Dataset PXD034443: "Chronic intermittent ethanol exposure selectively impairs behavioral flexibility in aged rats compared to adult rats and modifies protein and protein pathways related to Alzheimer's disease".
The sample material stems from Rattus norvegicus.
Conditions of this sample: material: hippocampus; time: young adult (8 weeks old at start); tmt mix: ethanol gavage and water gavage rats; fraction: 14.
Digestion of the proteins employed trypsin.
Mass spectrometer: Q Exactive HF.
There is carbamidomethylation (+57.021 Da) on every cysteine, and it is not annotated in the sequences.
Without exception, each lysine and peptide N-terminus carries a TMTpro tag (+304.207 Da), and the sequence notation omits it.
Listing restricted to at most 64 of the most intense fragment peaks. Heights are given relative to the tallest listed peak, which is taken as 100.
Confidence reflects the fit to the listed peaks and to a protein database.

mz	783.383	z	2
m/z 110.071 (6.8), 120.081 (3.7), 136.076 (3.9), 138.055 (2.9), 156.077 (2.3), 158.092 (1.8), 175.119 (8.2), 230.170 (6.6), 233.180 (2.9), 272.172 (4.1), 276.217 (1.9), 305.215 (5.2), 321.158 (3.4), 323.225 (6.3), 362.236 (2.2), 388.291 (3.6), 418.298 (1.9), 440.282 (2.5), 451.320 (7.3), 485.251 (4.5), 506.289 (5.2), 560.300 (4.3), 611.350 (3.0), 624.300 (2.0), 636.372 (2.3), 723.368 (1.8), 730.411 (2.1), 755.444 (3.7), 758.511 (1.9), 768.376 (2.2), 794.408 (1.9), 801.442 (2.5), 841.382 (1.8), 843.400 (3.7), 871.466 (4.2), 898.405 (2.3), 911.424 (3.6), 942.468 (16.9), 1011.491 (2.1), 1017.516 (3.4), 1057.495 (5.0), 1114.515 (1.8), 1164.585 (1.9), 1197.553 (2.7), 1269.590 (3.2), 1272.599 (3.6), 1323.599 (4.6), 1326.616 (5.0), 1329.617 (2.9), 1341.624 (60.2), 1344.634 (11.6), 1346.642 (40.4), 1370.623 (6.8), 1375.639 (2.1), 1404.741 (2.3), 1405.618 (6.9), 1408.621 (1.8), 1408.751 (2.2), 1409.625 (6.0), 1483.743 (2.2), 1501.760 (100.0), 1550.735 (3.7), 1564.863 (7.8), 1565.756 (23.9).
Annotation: 120.08 Imm-F, 136.08 Imm-Y, 158.09 y1-NH3, 175.12 y1, 305.22 cleaved tag, 321.16 y2-NH3, 362.24 b1, 485.25 y3, 560.30 b3-CH4SO, 624.30 b3, 723.37 b4, 794.41 b5, 801.44 b6-CH4SO, 843.40 y7, 942.47 y8, 1017.52 b8-CH4SO, 1057.50 y9, 1164.59 b9-CH4SO, 1565.76 precursor
Ranking:
1. GM[+15.9949]DVAASEFYR - fairly high
Chemical formula: C62[13C]7H105N15[15N]2O22S
Calculated mass: 1564.7516 Da
Bond coverage: 7 of 10
Measured neutral mass: 1564.751 Da